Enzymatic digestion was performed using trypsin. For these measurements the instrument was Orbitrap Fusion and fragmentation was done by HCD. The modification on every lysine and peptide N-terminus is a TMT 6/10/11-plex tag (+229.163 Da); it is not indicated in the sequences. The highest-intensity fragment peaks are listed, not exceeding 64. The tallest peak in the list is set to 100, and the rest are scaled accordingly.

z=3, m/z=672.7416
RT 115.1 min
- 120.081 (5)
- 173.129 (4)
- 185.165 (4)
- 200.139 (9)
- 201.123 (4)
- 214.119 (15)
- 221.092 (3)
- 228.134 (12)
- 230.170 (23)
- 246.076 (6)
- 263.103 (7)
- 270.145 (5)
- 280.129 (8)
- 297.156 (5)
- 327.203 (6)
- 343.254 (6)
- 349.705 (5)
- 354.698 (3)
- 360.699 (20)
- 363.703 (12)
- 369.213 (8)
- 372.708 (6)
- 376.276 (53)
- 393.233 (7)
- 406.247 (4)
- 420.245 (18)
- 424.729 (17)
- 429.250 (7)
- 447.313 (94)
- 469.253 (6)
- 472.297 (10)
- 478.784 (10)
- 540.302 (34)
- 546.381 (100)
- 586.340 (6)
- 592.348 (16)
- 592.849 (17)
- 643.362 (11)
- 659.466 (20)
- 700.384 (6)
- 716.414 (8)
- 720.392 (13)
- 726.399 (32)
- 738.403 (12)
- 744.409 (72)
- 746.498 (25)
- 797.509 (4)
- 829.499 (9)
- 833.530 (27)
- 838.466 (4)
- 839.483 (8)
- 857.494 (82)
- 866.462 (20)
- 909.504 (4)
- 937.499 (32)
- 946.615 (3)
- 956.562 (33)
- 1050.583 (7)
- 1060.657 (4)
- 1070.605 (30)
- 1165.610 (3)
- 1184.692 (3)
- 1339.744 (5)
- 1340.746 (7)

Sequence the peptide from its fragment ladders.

The precursor, m/z 672.7416 with charge state 3+, has neutral mass 2015.203 Da.

y ions in order from the C-terminus, measured from water plus a proton (19.018):
y1 376.276: +357.258 = K(+229.16)
y2 447.313: +71.037 = A
y3 546.381: +99.068 = V
y4 659.466: +113.085 = L/I
y5 746.498: +87.032 = S
y6 833.530: +87.032 = S
y7 946.615: +113.085 = L/I
y8 1060.657: +114.042 = N
Gap between the last y ion and the whole peptide (MH+): 955.55 = a gap of unknown composition

b series (read from the N-terminus; start 1.007, a proton):
b1 343.254: +342.247 = L/I with the terminal +229.16
b2 472.297: +129.043 = E
b3 586.340: +114.043 = N
b4 643.362: +57.022 = G
b5 744.409: +101.047 = T
b6 857.494: +113.085 = L/I
b7 956.562: +99.068 = V
b8 1070.605: +114.043 = N

The peptide assignment is LENGTIVNLSSIVAK, for which the calculated mass is 2015.203 Da. These steps cannot tell L from I.

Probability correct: 99%
Assignments: [(546.381, "y3"), (447.313, "y2"), (857.494, "b6"), (744.409, "b5"), (376.276, "y1"), (956.562, "b7"), (726.399, "b5-H2O"), (1070.605, "b8"), (833.530, "y6"), (746.498, "y5"), (230.170, "intact tag"), (659.466, "y4"), (214.119, "internal VN"), (228.134, "internal NL"), (643.362, "b4"), (472.297, "b2"), (200.139, "internal NL-CO"), (829.499, "a6"), (839.483, "b6-H2O"), (716.414, "a5"), (1340.746, "b11-H2O isotope"), (327.203, "internal IVN"), (343.254, "b1"), (586.340, "b3"), (1339.744, "b11-H2O"), (173.129, "internal LS-CO"), (1060.657, "y8"), (201.123, "internal LS"), (946.615, "y7")]